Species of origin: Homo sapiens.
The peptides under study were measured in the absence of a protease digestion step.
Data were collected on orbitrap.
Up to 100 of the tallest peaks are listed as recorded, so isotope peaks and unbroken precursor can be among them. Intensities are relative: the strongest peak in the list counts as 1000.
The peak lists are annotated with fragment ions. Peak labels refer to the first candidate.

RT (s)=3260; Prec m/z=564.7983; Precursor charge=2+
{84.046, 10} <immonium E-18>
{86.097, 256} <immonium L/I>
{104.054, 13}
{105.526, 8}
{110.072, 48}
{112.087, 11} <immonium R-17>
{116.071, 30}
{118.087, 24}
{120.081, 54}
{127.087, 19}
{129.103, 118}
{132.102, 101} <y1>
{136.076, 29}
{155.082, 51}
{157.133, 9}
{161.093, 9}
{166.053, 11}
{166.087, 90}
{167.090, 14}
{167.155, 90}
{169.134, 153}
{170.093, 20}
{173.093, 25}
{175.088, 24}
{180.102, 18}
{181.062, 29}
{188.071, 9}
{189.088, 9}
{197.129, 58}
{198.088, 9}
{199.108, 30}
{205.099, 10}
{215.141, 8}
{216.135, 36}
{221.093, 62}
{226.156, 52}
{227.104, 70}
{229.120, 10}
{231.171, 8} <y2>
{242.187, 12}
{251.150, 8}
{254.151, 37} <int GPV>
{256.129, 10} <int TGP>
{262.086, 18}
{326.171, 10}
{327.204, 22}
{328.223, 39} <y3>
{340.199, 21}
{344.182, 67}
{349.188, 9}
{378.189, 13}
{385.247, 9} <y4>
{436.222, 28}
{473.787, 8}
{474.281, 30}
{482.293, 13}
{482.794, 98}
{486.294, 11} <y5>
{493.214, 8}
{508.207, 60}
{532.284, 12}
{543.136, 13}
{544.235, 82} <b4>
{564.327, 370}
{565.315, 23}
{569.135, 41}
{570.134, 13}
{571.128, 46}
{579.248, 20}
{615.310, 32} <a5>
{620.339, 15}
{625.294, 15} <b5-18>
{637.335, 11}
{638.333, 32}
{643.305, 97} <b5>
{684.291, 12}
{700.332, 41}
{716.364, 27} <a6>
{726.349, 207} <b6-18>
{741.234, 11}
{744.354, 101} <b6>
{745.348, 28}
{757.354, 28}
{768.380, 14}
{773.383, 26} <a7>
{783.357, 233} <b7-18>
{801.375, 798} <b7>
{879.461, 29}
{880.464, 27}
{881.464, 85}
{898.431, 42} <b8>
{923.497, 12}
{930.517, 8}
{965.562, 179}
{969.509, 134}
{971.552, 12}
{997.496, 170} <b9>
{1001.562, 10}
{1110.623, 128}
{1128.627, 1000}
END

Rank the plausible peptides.
REEEVTGPVI (99%)